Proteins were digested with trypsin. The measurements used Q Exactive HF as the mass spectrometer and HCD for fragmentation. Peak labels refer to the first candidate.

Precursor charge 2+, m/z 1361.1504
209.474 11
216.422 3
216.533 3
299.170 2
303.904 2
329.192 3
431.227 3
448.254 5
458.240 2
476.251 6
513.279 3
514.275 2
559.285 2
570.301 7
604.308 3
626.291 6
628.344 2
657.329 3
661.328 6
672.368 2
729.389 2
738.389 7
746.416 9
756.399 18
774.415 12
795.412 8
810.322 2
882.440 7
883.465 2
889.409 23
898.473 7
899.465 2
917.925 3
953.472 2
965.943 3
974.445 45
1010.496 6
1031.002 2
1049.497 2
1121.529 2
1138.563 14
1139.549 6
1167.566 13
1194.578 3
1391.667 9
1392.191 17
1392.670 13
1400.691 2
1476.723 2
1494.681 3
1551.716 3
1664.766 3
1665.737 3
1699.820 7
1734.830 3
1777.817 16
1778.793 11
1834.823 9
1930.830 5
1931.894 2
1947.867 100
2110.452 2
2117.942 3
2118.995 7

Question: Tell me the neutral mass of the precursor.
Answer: From (m/z − 1.00728) × 2 we get 2720.286 Da.

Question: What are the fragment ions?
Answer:
* 329.192 = y3
* 513.279 = y5
* 570.301 = y6
* 738.389 = y8
* 795.412 = y9
* 882.440 = y10
* 953.472 = y11
* 1010.496 = y12
* 1138.563 = y13
* 1494.681 = y17
* 1551.716 = y18
* 1664.766 = y19
* 1777.817 = y20
* 889.409 = y20 2+
* 1834.823 = y21
* 917.925 = y21 2+
* 1947.867 = y22
* 974.445 = y22 2+
* 1031.002 = y23 2+
* 476.251 = b5
* 604.308 = b6
* 661.328 = b7
* 774.415 = b8
* 1121.529 = y13-NH3
* 1930.830 = y22-NH3
* 965.943 = y22-NH3 2+
* 458.240 = b5-H2O
* 756.399 = b8-H2O
* 448.254 = a5
* 746.416 = a8
* 299.170 = internal GLQ

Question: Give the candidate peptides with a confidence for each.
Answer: GFTGLQGLP(ox)GP(ox)P(ox)GPSGDQGASGPAGPSGPR
Match confidence: 90%
Next best: -

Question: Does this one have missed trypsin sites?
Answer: It has none.

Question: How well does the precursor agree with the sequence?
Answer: Calc. m/z 1361.1468, error +2.6 ppm.

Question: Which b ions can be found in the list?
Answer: b5, b6, b7 and b8.